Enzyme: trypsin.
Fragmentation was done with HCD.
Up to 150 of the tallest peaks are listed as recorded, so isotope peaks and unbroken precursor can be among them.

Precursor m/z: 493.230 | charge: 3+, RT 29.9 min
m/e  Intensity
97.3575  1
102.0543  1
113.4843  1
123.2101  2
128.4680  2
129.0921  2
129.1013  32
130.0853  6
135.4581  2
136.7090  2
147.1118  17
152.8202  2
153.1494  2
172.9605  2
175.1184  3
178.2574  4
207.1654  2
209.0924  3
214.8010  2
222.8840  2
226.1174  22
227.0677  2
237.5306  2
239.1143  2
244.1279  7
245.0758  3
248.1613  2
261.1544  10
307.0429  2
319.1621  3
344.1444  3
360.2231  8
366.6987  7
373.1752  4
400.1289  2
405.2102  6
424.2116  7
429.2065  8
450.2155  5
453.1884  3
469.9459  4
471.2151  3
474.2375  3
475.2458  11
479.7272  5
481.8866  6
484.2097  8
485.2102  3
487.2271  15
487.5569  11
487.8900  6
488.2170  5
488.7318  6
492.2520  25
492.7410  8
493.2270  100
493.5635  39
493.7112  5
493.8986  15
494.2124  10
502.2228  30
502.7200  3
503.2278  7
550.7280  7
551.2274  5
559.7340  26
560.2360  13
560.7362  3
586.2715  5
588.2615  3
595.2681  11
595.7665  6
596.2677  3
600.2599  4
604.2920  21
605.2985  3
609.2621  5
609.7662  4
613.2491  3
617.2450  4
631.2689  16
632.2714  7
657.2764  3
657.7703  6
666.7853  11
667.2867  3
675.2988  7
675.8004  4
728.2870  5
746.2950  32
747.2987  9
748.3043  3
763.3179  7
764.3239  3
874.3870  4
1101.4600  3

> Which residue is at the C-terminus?
It is lysine (K).

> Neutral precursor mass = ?
With 1.00728 as the proton mass, (m/z − 1.00728) × 3 = 1476.668 Da.

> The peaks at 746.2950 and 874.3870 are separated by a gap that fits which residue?
The peaks are 128.0920 apart, matching lysine (K) with residue mass 128.0950.

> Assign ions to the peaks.
y1 = 147.11, y2 = 261.15, y3 = 360.22, y4 = 475.25, y5 = 604.29, y6^2 = 366.70, y7^2 = 424.21, y8^2 = 488.73, y11^3 = 450.22, b4 = 502.22, b5 = 631.27, b6 = 746.30, b7 = 874.39, b9^2 = 559.73, b10^2 = 609.26, y1-H2O = 129.10, y1-NH3 = 130.09, y2-NH3 = 244.13, y5-H2O = 586.27, y8-H2O^2 = 479.73, y10-NH3^2 = 588.26, b4-H2O = 484.21, b5-H2O = 613.25, b6-H2O = 728.29, b9-H2O^2 = 550.73, b10-H2O^2 = 600.26, b11-H2O^2 = 657.28, b11-NH3^2 = 657.77, a1 = 102.05, precursor-H2O^3 = 487.23, precursor^3 = 493.23, internal-DE-H2O = 227.07, internal-DE = 245.08, internal-EDV = 344.14, b4-H2O iso1 = 485.21, precursor-H2O^3 iso1 = 487.56, precursor-H2O^3 iso2 = 487.89, precursor^3 iso1 = 493.56, precursor^3 iso2 = 493.90, b4 iso1 = 503.23, b9-H2O^2 iso1 = 551.23, b9^2 iso1 = 560.24, b9^2 iso2 = 560.74, y5 iso1 = 605.30, b10^2 iso1 = 609.77, b5 iso1 = 632.27, b6 iso1 = 747.30, b6 iso2 = 748.30

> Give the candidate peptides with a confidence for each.
ERTDEDKEDVNK
Assignment confidence: 0.99